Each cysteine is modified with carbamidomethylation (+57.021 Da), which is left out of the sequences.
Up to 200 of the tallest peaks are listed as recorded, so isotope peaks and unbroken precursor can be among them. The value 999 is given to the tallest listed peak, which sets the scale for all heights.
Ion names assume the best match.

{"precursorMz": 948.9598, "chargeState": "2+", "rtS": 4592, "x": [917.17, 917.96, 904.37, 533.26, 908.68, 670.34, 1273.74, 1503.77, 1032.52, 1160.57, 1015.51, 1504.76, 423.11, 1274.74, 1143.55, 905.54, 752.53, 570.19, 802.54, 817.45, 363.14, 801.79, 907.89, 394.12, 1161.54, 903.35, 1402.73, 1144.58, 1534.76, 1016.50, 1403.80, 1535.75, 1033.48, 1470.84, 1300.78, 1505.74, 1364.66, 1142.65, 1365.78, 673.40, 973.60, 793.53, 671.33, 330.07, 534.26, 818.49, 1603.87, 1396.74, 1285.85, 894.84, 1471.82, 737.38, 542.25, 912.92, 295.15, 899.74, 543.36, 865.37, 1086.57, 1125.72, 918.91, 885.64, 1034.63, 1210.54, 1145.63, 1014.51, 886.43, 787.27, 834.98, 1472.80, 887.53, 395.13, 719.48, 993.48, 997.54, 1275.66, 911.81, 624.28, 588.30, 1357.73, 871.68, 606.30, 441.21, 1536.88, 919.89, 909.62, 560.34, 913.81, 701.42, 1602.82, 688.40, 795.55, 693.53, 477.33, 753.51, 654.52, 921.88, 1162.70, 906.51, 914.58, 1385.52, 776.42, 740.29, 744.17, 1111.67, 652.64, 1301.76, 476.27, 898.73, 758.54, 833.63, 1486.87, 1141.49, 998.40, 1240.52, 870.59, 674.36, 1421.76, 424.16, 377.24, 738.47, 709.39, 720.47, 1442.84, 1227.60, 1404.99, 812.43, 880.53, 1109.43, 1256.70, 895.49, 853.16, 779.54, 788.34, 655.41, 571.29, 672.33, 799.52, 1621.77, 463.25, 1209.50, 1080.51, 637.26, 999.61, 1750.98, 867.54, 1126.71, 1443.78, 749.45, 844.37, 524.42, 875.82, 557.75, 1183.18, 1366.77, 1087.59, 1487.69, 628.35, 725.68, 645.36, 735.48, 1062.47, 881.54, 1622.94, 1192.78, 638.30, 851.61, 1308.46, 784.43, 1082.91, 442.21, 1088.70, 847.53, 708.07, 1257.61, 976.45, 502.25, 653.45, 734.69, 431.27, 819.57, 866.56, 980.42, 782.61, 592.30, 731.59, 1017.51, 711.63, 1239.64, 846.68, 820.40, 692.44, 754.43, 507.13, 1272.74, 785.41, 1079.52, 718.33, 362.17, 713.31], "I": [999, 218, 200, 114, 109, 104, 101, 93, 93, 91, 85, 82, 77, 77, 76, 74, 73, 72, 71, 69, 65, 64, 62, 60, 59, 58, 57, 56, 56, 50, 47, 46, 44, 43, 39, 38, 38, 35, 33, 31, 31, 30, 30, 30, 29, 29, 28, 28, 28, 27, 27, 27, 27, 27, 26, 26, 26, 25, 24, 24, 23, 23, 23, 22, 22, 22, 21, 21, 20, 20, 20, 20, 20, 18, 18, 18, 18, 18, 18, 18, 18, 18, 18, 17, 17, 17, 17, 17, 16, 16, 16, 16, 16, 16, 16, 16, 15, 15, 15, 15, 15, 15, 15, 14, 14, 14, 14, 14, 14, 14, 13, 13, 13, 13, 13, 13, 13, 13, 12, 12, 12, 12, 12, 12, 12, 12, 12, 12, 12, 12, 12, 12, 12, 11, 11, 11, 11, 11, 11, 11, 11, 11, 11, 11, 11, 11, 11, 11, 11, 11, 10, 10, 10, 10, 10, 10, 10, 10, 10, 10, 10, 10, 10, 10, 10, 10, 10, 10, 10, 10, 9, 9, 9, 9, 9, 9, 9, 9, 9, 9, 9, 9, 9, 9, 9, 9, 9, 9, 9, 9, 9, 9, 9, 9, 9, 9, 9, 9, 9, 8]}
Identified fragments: y3 +SEK (363.14), y5 +GI (533.26), y6 +H (670.34), y7 +F (817.45), y8 +S (904.37), y9 +Q (1032.52), y10 +Q (1160.57), y11 +L (1273.74), y12 +E (1402.73), y13 +T (1503.77), y13++ (752.53), b2 +M[Oxidation]F (295.15), b3 +V (394.12), b6 +TEL (737.38), b7 +Q (865.37), b11 (1364.66), b13 +GI (1534.76), y9-H2O (1014.51), y9-NH3 (1015.51), y10-H2O (1142.65), y10-NH3 (1143.55), b10-NH3 (1210.54), b14-H2O (1603.87), b3 13C (395.13), y5 13C (534.26), y6 13C (671.33), b6 13C (738.47), y7 13C (818.49), b7 13C (866.56), y8 13C (905.54), y9-NH3 13C (1016.50), y9 13C (1033.48), y10-NH3 13C (1144.58), y10 13C (1161.54), y11 13C (1274.74), b11 13C (1365.78), y12 13C (1403.80), y13 13C (1504.76), b13 13C (1535.75)
Hits:
  M[Oxidation]FVTELQQSFHGISEK (very strong)
Calculated monoisotopic mass: 1895.9087 Da | Backbone bonds with an ion: 11 of 15 | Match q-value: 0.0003 | Taxon: Mesomycoplasma hyopneumoniae | Precursor neutral mass: 1895.905 Da | Residues the ladder does not order: M1-F2, G12-I13, S14-K16

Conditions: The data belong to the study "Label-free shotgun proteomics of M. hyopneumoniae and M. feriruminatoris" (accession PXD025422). Species in the dataset: Mesomycoplasma hyopneumoniae 232 and Mycoplasma feriruminatoris. Sample conditions: strain: 232; material: cells; medium: Hayflick medium without glucose with 0.5% sodium pyruvate; time: 48 h growth. The peptides result from digestion with trypsin. Recorded with CID fragmentation (instrument: LTQ Orbitrap Velos). Expect fragment mass errors of up to 0.5 m/z.